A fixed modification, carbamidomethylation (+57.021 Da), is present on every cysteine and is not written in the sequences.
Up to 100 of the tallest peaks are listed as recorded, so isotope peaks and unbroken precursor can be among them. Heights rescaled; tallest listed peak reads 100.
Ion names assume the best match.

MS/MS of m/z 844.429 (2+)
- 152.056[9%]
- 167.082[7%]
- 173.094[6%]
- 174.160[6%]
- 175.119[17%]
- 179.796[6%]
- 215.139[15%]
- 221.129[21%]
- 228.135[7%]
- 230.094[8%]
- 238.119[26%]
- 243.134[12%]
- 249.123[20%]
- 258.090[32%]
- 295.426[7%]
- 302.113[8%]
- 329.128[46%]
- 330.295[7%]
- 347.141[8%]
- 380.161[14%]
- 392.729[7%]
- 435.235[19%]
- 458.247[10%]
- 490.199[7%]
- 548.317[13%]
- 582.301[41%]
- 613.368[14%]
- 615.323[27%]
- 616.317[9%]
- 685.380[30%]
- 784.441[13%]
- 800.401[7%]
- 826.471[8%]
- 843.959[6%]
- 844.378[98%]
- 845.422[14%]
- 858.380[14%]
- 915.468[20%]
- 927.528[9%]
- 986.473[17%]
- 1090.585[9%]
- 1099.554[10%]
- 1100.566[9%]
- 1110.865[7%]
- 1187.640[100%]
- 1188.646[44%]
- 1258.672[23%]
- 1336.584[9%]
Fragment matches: b2 (173.094); y1 (175.119); internal-PCA (329.128); y5 (613.368); y14-17^2 (800.401); y7 (826.471); y8 (927.528); y9 (1090.585); y10 (1187.640); y10 M+1 (1188.646); y11 (1258.672)
Candidate sequences:
  ATPCAPYTVNPVLER (near certain, 99%)
PTMs: only the fixed ones
Molecular formula: C74H118N20O23S
Theoretical neutral mass: 1686.8399 Da
Explained intensity: 32%
Bonds covered: 8 of 14
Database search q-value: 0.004
From protein: Citrate synthase (gltA, Q1LKG8)
Location: 208-222

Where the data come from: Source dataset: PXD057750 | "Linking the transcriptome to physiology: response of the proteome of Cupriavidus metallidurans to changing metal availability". Derived from Cupriavidus metallidurans CH34. Sample details: medium: Tris-buffered mineral salt medium with sodium gluconate. Digested with trypsin. MS instrument: Orbitrap Exploris 480 | fragmentation: HCD.